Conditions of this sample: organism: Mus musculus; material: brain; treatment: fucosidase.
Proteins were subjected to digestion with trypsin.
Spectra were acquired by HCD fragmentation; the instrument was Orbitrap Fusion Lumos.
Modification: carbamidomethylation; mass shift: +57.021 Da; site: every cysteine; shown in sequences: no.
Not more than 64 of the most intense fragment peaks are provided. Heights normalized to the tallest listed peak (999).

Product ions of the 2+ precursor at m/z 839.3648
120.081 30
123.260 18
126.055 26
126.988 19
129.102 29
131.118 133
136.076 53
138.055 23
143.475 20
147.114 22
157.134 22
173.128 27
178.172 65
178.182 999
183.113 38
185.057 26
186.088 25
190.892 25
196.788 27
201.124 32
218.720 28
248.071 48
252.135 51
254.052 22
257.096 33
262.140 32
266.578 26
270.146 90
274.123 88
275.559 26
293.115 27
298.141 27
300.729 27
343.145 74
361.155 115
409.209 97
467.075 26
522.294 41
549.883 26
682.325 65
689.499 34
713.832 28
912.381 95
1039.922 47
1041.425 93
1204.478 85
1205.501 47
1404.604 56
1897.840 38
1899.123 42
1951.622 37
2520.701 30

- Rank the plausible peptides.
  LCSLYEN[Deamidated]DCIFDK
ID confidence: probable, 95%
Also possible: n/a

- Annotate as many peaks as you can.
  imm F 120.081
y1-H2O 129.102
imm Y 136.076
y1 147.114
y2 262.140
b2 274.123
b3-H2O 343.145
b3 361.155
y3 409.209
y4 522.294
y5 682.325
y7 912.381
y8 1041.425
y9 1204.478
y11 1404.604